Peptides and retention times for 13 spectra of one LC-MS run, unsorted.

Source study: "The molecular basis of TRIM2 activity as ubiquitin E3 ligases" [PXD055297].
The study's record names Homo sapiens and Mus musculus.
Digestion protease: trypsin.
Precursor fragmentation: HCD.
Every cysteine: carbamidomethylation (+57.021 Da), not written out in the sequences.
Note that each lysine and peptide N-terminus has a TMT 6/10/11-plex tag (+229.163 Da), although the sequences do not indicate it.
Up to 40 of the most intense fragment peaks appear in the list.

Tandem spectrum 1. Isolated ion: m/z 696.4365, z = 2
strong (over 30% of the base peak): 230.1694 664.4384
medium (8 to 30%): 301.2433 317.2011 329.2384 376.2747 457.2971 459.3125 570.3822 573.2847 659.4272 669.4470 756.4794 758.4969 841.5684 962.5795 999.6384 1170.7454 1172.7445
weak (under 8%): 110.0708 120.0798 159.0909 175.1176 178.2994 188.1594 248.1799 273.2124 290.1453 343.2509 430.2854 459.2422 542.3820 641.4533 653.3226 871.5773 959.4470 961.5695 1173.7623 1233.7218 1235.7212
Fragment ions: 664.4384 [precursor-64^2+] | 230.1694 [cleaved tag] | 457.2971 [b2] | 376.2747 [y1] | 329.2384 [b1] | 301.2433 [a1] | 570.3822 [b3] | 659.4272 [y4-64] | 669.4470 [b4] | 459.3125 [y2-64] | 758.4969 [y5-64] | 756.4794 [b5] | 999.6384 [y7-64] | 542.3820 [a3] | 871.5773 [y6-64] | 641.4533 [a4]
Proposed peptide: VQLVSIM[Oxidation]K
Probability correct: 0.99
Close rivals: nothing close
Elution time: 63.5 minutes

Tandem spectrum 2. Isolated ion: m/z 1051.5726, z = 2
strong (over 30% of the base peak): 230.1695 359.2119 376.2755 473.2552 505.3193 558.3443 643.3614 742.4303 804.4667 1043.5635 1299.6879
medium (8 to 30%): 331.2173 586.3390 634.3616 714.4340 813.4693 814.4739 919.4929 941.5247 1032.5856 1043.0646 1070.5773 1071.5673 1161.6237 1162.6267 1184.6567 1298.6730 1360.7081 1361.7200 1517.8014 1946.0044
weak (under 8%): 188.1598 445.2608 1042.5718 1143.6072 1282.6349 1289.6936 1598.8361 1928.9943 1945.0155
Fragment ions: 230.1695 [cleaved tag] | 804.4667 [y5] | 643.3614 [b4] | 473.2552 [b2] | 742.4303 [b5] | 376.2755 [y1] | 505.3193 [y2] | 558.3443 [a3] | 359.2119 [b1] | 1043.5635 [precursor-17^2+ M+1] | 586.3390 [b3] | 1361.7200 [y10 M+1] | 634.3616 [y3] | 714.4340 [a5] | 919.4929 [y6] | 1043.0646 [precursor-17^2+] | 814.4739 [b6 M+1] | 813.4693 [b6] | 941.5247 [b7] | 1070.5773 [b8] | 331.2173 [a1] | 1360.7081 [y10] | 1298.6730 [b10] | 1032.5856 [y7] | 1162.6267 [y8 M+1] | 1161.6237 [y8] | 1042.5718 [precursor-18^2+] | 445.2608 [a2] | 1143.6072 [y8-18]
Proposed peptide: ENLGVAQEIDGLEEK
Probability correct: 0.99
Close rivals: nothing close
Elution time: 74.6 minutes

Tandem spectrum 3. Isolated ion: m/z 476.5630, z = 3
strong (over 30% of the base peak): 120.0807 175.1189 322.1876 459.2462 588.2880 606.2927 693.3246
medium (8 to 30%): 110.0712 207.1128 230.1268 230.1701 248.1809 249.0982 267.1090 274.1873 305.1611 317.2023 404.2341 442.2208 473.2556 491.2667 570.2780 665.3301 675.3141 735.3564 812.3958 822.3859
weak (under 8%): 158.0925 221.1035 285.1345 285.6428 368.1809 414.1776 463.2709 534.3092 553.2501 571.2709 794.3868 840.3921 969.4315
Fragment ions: 606.2927 [b4] | 120.0807 [Imm-F] | 459.2462 [y3] | 588.2880 [y4] | 693.3246 [b5] | 175.1189 [y1] | 322.1876 [y2] | 230.1268 [y3^2+] | 110.0712 [Imm-H] | 491.2667 [b3] | 404.2341 [b2] | 675.3141 [b5-18] | 473.2556 [b3-18] | 230.1701 [cleaved tag] | 735.3564 [y5] | 570.2780 [y4-18] | 249.0982 [int EH-18] | 267.1090 [int EH] | 665.3301 [a5] | 822.3859 [y6] | 317.2023 [b1] | 305.1611 [y2-17] | 812.3958 [a6] | 442.2208 [y3-17] | 840.3921 [b6] | 285.6428 [y4-18^2+] | 285.1345 [int HF] | 463.2709 [a3] | 414.1776 [int FEH] | 969.4315 [b7] | 158.0925 [y1-17] | 368.1809 [y5^2+]
Proposed peptide: SSSDSFEHFR
Probability correct: 0.99
Close rivals: nothing close
Elution time: 34.1 minutes

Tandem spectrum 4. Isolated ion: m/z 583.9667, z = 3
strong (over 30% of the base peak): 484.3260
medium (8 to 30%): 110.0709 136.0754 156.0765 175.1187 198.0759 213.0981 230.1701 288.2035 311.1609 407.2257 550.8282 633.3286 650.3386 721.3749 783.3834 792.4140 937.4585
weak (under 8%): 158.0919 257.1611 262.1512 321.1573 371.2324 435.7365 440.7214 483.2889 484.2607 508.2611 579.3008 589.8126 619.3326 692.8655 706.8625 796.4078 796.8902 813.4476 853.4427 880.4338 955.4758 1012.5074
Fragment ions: 175.1187 [y1] | 407.2257 [b5^2+] | 937.4585 [y8] | 783.3834 [y6] | 633.3286 [b10^2+] | 230.1701 [cleaved tag] | 136.0754 [Imm-Y] | 435.7365 [b6^2+] | 589.8126 [b9^2+] | 853.4427 [b6-17] | 880.4338 [y7] | 483.2889 [b2-17] | 813.4476 [b5] | 484.2607 [b7^2+] | 321.1573 [y2-17] | 706.8625 [b11^2+] | 158.0919 [y1-17] | 440.7214 [y7^2+]
Proposed peptide: NRPTDGPPNSFYR
Probability correct: 0.99
Close rivals: nothing close
Elution time: 32.0 minutes

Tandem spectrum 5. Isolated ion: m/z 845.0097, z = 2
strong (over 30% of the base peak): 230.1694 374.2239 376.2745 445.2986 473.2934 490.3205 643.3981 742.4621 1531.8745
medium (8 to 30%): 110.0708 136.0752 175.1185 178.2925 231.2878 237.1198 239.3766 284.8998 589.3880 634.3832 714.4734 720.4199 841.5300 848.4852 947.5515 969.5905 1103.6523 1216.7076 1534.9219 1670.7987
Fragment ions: 230.1694 [cleaved tag] | 376.2745 [y1] | 473.2934 [b3] | 742.4621 [b6] | 643.3981 [b5] | 490.3205 [y2] | 445.2986 [a3] | 374.2239 [b2] | 848.4852 [y5] | 947.5515 [y6] | 841.5300 [b7] | 969.5905 [b8] | 589.3880 [y3] | 720.4199 [y4] | 1216.7076 [y9] | 1103.6523 [y8] | 714.4734 [a6]
Proposed peptide: GSVIGVVQMVNK
Probability correct: 0.99
Close rivals: nothing close
Elution time: 76.4 minutes

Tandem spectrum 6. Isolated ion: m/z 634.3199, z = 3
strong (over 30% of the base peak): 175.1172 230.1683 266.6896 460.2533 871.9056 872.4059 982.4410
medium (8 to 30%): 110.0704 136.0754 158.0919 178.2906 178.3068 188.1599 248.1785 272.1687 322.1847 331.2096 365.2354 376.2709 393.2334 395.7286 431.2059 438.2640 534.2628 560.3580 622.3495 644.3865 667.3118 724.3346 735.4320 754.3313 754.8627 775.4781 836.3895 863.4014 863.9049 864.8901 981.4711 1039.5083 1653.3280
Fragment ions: 460.2533 [y5^2+] | 230.1683 [cleaved tag] | 175.1172 [y1] | 982.4410 [b6] | 266.6896 [y2^2+] | 754.8627 [y10^2+] | 863.9049 [b10^2+] | 331.2096 [y3^2+] | 754.3313 [b4] | 395.7286 [y4^2+] | 136.0754 [Imm-Y] | 393.2334 [b1] | 158.0919 [y1-17] | 644.3865 [y3-17] | 365.2354 [a1] | 667.3118 [b3]
Proposed peptide: YCNSLDEEEKR
Probability correct: 0.99
Close rivals: nothing close
Elution time: 33.2 minutes

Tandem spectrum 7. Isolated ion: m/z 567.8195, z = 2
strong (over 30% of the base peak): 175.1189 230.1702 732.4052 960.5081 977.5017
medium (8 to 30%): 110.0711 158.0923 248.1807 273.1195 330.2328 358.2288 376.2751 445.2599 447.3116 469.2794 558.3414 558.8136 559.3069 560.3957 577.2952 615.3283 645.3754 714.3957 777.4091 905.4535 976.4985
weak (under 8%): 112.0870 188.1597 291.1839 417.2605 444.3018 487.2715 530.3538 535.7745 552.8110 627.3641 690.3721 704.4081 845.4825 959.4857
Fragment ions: 175.1189 [y1] | 230.1702 [cleaved tag] | 960.5081 [b7] | 732.4052 [b5] | 358.2288 [b1] | 714.3957 [b5-18] | 777.4091 [y7] | 558.8136 [precursor-18^2+] | 559.3069 [precursor-17^2+] | 645.3754 [b4] | 445.2599 [b2] | 273.1195 [y2-17] | 330.2328 [a1] | 158.0923 [y1-17] | 558.3414 [b3] | 577.2952 [y5] | 845.4825 [b6] | 704.4081 [a5] | 690.3721 [y6] | 627.3641 [b4-18] | 530.3538 [a3] | 112.0870 [Imm-R-17] | 417.2605 [a2]
Proposed peptide: QSLSSIDR
Probability correct: 0.99
Close rivals: nothing close
Elution time: 30.7 minutes

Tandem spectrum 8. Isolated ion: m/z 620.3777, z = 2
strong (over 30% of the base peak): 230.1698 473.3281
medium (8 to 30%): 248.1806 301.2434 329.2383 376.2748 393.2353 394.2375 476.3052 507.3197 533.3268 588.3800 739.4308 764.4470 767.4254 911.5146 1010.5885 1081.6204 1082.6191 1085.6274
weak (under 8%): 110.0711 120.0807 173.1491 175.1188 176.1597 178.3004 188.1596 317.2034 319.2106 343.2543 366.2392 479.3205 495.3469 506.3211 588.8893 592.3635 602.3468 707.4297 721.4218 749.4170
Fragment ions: 230.1698 [cleaved tag] | 473.3281 [y2] | 911.5146 [y6] | 301.2434 [a1] | 329.2383 [b1] | 376.2748 [y1] | 767.4254 [b5] | 764.4470 [y5] | 476.3052 [b2] | 739.4308 [a5] | 533.3268 [b3] | 120.0807 [Imm-F] | 749.4170 [b5-18] | 602.3468 [b4-18] | 707.4297 [y4]
Proposed peptide: VFGSFPK
Probability correct: 0.95
Close rivals: nothing close
Elution time: 69.4 minutes

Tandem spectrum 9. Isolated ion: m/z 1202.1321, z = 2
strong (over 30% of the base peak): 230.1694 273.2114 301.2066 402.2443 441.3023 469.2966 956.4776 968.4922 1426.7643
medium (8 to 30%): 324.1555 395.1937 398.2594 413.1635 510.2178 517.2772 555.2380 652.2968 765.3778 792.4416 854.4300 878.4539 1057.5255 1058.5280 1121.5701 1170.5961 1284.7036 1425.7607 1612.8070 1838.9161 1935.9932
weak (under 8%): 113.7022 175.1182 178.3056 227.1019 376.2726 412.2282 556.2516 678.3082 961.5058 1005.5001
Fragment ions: 301.2066 [b1] | 230.1694 [cleaved tag] | 469.2966 [b3] | 402.2443 [y4] | 273.2114 [a1] | 956.4776 [y9] | 441.3023 [a3] | 1426.7643 [y14 M+1] | 398.2594 [b2] | 510.2178 [int PPEAD] | 1425.7607 [y14] | 1058.5280 [y10 M+1] | 1170.5961 [y11] | 1057.5255 [y10] | 555.2380 [int PVNED] | 324.1555 [int PPE] | 517.2772 [y5] | 395.1937 [int APPE] | 413.1635 [int PEAD] | 792.4416 [b6] | 175.1182 [y1] | 227.1019 [int PE]
Proposed peptide: APAPPEADAALLTPVNEDLGGR
Probability correct: 0.90
Close rivals: nothing close
Elution time: 76.2 minutes

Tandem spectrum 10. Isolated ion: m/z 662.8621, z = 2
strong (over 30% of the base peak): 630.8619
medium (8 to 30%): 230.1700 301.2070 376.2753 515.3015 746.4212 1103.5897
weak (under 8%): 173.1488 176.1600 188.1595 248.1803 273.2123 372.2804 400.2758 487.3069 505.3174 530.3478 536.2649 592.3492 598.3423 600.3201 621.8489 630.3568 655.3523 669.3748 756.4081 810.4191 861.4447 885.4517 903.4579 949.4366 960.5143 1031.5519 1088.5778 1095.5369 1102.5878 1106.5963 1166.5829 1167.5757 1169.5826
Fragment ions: 630.8619 [precursor-64^2+] | 230.1700 [cleaved tag] | 515.3015 [b3] | 376.2753 [y1] | 301.2070 [b1] | 746.4212 [y5-64] | 487.3069 [a3] | 372.2804 [a2] | 861.4447 [y6-64] | 400.2758 [b2] | 273.2123 [a1] | 960.5143 [y7-64] | 592.3492 [y3] | 505.3174 [y2] | 598.3423 [b4-64] | 885.4517 [b7-64] | 669.3748 [b5-64] | 810.4191 [y5] | 756.4081 [b6-64]
Proposed peptide: AVDM[Oxidation]ASEK
Probability correct: 0.99
Close rivals: nothing close
Elution time: 24.1 minutes

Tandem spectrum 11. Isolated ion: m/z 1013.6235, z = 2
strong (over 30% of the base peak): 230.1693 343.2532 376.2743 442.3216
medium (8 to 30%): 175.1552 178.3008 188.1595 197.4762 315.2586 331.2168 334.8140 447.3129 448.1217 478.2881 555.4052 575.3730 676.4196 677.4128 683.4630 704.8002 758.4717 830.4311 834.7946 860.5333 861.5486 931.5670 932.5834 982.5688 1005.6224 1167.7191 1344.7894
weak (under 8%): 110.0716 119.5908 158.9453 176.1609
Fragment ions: 230.1693 [cleaved tag] | 343.2532 [b1] | 376.2743 [y1] | 442.3216 [b2] | 555.4052 [b3] | 447.3129 [y2] | 315.2586 [a1] | 683.4630 [b4] | 676.4196 [y4] | 860.5333 [y6] | 575.3730 [y3] | 982.5688 [b7] | 931.5670 [y7]
Proposed peptide: IVLQGNQLAALTQAK
Probability correct: 0.99
Close rivals: nothing close
Elution time: 84.4 minutes

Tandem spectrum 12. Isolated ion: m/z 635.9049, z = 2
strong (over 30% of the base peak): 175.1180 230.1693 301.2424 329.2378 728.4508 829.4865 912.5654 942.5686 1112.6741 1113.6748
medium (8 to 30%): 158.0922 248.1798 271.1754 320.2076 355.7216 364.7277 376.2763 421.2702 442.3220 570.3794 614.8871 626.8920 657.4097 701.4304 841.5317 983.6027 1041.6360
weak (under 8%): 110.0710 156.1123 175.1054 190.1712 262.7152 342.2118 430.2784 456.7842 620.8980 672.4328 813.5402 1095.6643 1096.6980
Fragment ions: 230.1693 [cleaved tag] | 942.5686 [y9] | 329.2378 [b1] | 728.4508 [b5] | 175.1180 [y1] | 301.2424 [a1] | 912.5654 [b7] | 829.4865 [y8] | 442.3220 [b2] | 841.5317 [b6] | 983.6027 [b8] | 701.4304 [y7] | 626.8920 [precursor-18^2+] | 657.4097 [b4] | 570.3794 [b3] | 271.1754 [y2-17] | 158.0922 [y1-17] | 1096.6980 [b9] | 342.2118 [y3-17] | 430.2784 [y4] | 813.5402 [a6]
Proposed peptide: VLQSALAAIR
Probability correct: 0.99
Close rivals: nothing close
Elution time: 83.7 minutes

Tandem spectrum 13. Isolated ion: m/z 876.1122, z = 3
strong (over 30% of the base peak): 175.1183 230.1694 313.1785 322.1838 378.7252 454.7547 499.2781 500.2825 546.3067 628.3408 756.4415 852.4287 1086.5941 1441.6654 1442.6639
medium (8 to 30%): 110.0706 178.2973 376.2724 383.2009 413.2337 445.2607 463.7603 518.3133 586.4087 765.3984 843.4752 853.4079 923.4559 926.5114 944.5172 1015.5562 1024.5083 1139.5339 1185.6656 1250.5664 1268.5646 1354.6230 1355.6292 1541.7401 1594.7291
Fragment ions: 546.3067 [b3] | 230.1694 [cleaved tag] | 628.3408 [y6] | 175.1183 [y1] | 500.2825 [y4] | 756.4415 [b5] | 1442.6639 [y14 M+1] | 1086.5941 [b9] | 1441.6654 [y14] | 852.4287 [y8] | 1015.5562 [b8] | 765.3984 [y7] | 1024.5083 [y10] | 1139.5339 [y11] | 944.5172 [b7] | 843.4752 [b6] | 926.5114 [b7-18] | 1355.6292 [y13 M+1] | 445.2607 [b2] | 1594.7291 [y16-17] | 1354.6230 [y13] | 923.4559 [y9] | 110.0706 [Imm-H] | 1250.5664 [y12-17] | 383.2009 [y7^2+] | 518.3133 [a3] | 1185.6656 [b10]
Proposed peptide: SQTPLSTAAVSSQDTASHGAPLDR
Probability correct: 0.99
Close rivals: nothing close
Elution time: 45.1 minutes